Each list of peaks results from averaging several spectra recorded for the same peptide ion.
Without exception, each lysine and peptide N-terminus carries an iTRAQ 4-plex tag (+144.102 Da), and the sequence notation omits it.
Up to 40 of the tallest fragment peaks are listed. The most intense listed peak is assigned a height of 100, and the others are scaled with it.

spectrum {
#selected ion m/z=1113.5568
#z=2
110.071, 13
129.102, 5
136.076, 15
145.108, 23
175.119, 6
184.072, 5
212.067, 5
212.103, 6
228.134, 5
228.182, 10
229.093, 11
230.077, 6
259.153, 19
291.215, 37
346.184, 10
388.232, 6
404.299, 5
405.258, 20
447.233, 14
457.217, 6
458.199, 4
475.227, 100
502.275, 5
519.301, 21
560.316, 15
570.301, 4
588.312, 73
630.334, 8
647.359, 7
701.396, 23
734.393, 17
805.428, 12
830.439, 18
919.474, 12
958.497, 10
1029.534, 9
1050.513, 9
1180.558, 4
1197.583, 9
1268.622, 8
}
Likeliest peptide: NSEIIEQAFMNASQNNK
Probability correct: 0.99
Lower-ranked matches: n/a
Elemental formula: C88[13C]6H152N26[15N]2O32S | Monoisotopic mass: 2225.0990 Da | Bonds covered: 16 of 16
Assignments: 291.215 -> y1+ | 405.258 -> y2+ | 519.301 -> y3+ | 647.359 -> y4+ | 734.393 -> y5+ | 805.428 -> y6+ | 919.474 -> y7+ | 1050.513 -> y8+ | 1197.583 -> y9+ | 1268.622 -> y10+ | 259.153 -> b1+ | 346.184 -> b2+ | 475.227 -> b3+ | 588.312 -> b4+ | 701.396 -> b5+ | 830.439 -> b6+ | 958.497 -> b7+ | 1029.534 -> b8+ | 388.232 -> y2-NH3+ | 502.275 -> y3-NH3+ | 630.334 -> y4-NH3+ | 1180.558 -> y9-NH3+ | 457.217 -> b3-H2O+ | 458.199 -> b3-NH3+ | 570.301 -> b4-H2O+ | 447.233 -> a3+ | 560.316 -> a4+ | 229.093 -> int NN | 145.108 -> whole tag

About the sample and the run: Biological source: Plasmodium falciparum. The method of fragmentation was HCD.